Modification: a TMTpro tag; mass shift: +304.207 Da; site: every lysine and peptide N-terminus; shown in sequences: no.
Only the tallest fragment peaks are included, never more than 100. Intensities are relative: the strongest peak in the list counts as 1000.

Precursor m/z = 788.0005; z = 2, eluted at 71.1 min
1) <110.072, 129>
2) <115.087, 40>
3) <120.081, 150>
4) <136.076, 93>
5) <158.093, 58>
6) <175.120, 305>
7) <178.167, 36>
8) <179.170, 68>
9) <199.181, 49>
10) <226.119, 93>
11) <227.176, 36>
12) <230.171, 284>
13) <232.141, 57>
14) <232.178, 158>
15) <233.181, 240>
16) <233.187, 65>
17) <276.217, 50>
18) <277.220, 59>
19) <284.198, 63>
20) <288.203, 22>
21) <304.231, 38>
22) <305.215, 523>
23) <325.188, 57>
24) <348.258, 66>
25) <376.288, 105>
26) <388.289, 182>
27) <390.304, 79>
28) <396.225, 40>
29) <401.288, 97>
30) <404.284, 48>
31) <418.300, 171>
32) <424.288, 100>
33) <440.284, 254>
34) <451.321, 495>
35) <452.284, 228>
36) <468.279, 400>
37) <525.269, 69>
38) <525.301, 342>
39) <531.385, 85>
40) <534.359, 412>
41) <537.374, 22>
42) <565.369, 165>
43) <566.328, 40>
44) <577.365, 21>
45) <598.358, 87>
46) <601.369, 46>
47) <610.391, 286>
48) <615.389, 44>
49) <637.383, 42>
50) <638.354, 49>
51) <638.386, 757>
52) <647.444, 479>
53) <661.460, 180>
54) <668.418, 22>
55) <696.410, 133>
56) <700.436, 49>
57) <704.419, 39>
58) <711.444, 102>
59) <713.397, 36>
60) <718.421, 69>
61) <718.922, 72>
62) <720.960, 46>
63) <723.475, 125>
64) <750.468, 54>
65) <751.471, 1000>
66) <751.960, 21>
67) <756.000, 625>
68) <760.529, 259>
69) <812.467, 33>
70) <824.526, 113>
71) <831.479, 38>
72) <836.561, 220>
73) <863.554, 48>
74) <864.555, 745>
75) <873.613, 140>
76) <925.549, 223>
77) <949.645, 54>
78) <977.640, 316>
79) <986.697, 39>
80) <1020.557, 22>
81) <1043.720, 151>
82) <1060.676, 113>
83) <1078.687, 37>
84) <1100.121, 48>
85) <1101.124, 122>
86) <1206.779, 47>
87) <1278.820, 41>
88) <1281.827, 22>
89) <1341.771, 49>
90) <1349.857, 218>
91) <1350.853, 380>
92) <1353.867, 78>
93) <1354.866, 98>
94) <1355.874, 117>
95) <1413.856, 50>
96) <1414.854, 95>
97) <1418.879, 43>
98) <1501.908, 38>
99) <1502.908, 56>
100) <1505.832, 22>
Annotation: imm. Y (136.08), internal GLL (284.20), tag ion (305.22), a1 (440.28), y1 (451.32), b1 (468.28), b2 (525.30), y2-CH4SO (534.36), y2 (598.36), a3 (610.39), b3 (638.39), y3-CH4SO (647.44), y3 (711.44), a4 (723.48), b4 (751.47), p-CH4SO++ (756.00), y4-CH4SO (760.53), y4 (824.53), a5 (836.56), b5 (864.56), y5-CH4SO (873.61), a6 (949.65), b6 (977.64), y6-CH4SO (986.70), y7-CH4SO (1043.72), b7-CH4SO (1060.68)
Rank 1: YGLLILM[Oxidation]K [99%]
Mass error: +6.5 ppm | Taxon: Mus musculus | Precursor neutral mass: 1573.986 Da | Residues whose order the peaks leave open: none

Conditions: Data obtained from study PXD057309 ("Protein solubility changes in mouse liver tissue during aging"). Species sampled: Mus musculus. The digestion used trypsin. Note that the data were acquired on Orbitrap Exploris 480 with HCD fragmentation.